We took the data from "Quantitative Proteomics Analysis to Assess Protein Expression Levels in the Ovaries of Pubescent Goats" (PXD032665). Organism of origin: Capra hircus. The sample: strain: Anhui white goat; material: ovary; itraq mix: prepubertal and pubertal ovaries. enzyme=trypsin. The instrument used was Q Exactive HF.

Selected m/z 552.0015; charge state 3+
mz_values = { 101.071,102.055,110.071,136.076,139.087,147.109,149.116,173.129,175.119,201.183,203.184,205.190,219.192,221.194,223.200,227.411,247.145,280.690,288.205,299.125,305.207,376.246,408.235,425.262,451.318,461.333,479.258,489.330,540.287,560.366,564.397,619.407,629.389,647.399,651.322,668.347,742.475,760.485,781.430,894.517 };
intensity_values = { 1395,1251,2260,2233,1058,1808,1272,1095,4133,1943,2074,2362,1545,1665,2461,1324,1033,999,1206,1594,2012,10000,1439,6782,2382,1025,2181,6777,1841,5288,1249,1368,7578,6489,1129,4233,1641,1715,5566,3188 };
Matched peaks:
m/z 101.071: Q immonium
m/z 110.071: H immonium
m/z 175.119: y1
m/z 288.205: y2
m/z 376.246: b1
m/z 408.235: y3-17
m/z 425.262: y3
m/z 461.333: a2
m/z 489.330: b2
m/z 540.287: y4
m/z 560.366: b3
m/z 619.407: a4
m/z 629.389: b4-18
m/z 647.399: b4
m/z 651.322: y5-17
m/z 668.347: y5
m/z 742.475: b5-18
m/z 760.485: b5
m/z 781.430: y6
m/z 894.517: y7
Candidates:
  [iTRAQ8plex]-ALASILLQDHIR (99%)
Mods: an iTRAQ 8-plex tag on the N-terminus | Calculated mass: 1652.9880 Da | Cleavages seen: 11 of 11 | Measured neutral mass: 1652.983 Da | Order not shown by the fragments: none